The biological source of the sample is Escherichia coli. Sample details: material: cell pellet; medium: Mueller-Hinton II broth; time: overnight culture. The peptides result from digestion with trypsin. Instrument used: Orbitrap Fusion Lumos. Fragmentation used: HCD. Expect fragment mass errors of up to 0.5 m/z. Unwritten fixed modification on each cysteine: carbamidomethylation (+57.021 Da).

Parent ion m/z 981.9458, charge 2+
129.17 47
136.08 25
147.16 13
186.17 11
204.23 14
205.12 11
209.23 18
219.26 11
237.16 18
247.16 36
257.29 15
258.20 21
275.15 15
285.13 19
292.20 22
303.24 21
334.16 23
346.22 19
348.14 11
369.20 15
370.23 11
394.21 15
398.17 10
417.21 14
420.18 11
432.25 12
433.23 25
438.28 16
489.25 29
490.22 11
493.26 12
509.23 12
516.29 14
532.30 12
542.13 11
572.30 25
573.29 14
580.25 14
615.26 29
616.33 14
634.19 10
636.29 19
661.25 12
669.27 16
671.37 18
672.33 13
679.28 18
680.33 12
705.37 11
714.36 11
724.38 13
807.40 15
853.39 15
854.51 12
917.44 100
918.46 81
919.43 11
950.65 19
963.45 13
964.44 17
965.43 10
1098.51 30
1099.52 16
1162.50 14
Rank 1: KYTFCTPGHM[Oxidation]GGTAYQK
Est. probability: 0.99
Mods: oxidation on M10
Theoretical neutral mass: 1961.8764 Da
Error: +0.3 ppm
Share of listed intensity explained: 19%
Bond coverage: 6 of 16
From protein: Constitutive lysine decarboxylase (ldcC, P52095)
Ions assigned: 129.17 -> y1-H2O | 136.08 -> immonium Y | 147.16 -> y1 | 258.20 -> y2-NH3 | 275.15 -> y2 or b2-NH3 | 292.20 -> b2 | 420.18 -> y3-H2O | 438.28 -> y3 | 509.23 -> y4 | 724.38 -> y7 | 853.39 -> y8-H2O | 1162.50 -> y11